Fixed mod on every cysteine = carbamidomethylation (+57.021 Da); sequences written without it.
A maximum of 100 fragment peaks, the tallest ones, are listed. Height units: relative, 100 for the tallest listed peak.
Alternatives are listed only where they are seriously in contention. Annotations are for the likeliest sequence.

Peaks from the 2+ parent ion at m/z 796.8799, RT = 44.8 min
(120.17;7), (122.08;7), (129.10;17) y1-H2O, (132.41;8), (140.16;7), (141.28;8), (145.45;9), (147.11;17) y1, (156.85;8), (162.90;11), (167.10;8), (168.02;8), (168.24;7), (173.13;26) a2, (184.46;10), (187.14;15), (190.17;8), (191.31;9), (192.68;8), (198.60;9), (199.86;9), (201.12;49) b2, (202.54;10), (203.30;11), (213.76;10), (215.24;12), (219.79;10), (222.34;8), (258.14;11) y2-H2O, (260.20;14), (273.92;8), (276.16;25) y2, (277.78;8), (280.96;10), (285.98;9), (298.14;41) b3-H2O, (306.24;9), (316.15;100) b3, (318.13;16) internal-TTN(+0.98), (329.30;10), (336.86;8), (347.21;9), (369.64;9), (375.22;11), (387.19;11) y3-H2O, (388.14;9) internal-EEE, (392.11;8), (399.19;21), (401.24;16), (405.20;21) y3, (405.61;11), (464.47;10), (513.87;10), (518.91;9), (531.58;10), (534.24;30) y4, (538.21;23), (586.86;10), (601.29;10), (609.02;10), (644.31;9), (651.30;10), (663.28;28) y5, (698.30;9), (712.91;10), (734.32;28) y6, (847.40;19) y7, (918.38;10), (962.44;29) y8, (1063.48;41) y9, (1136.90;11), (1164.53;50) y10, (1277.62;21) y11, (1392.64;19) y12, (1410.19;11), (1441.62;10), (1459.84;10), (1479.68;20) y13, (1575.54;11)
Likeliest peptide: ISDLTTN(+0.98)LAEEEEK
Posterior probability: 0.99
Lower-ranked matches: none close
Modified residues: deamidation on N7
Precursor error: -0.8 ppm
Explained intensity: 52%
Cleavages seen: 13 of 13
From protein: Myosin-11 (MYH11, P35749)
Species: Homo sapiens
Neutral mass: 1591.745 Da
Residues whose order the peaks leave open: none

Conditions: The sample was taken from Homo sapiens. Sample details: clinical group: histologically normal; time: adult; material: esophagus; extract: basic reversed-phase peptide fractionation; method: basic reversed-phase fractionation, LTQ Orbitrap Elite; fraction: 20. Proteins were proteolysed with trypsin. Peptide fragmentation: HCD.